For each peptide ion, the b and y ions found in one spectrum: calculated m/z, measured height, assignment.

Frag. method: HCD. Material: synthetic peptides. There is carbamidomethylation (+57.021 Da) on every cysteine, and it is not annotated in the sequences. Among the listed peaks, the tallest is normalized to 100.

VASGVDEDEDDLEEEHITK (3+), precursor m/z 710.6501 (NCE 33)
147.113	22	y1
171.113	100	b2
248.160	54	y2
258.145	18	b3
315.166	19	b4
361.245	28	y3
414.235	8	b5
498.303	42	y4
499.761	5	y8++
557.275	5	y9++
614.788	7	y10++
627.346	29	y5
679.310	11	y11++
736.823	24	y12++
756.389	53	y6
773.331	4	b8
801.344	18	y13++
858.858	58	y14++
885.431	65	y7
902.374	3	b9
908.392	10	y15++
936.903	11	y16++
980.419	38	y17++
998.515	30	y8
1015.937	13	y18++
1113.542	33	y9
1228.569	36	y10
1357.612	22	y11
1472.639	24	y12
1601.681	8	y13
1716.708	10	y14

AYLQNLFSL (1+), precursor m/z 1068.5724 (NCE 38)
132.102	2	y1
219.134	6	y2
235.108	100	b2
348.192	38	b3
476.250	10	b4
590.293	6	b5
703.377	7	b6

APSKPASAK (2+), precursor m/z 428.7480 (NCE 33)
147.113	54	y1
169.097	26	b2
256.129	9	b3
305.182	12	y3
384.224	21	b4
393.229	100	y8++
473.272	88	y5
601.367	21	y6
639.346	12	b7
688.399	69	y7
785.452	14	y8

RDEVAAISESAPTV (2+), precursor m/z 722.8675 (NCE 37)
118.086	1	y1
219.134	33	y2
272.135	4	b2
316.187	100	y3
378.206	3	b7++
387.224	5	y4
401.178	6	b3
421.722	4	b8++
500.246	4	b4
571.283	12	b5
642.321	38	b6
690.330	1	y7
755.405	32	b7
842.437	7	b8
971.479	14	b9
1058.511	25	b10
1129.548	33	b11

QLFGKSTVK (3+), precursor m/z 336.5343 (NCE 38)
147.113	100	y1
242.150	7	b2
246.181	36	y2
310.192	5	y6++
347.229	16	y3
434.261	46	y4
562.356	7	y5
619.377	28	y6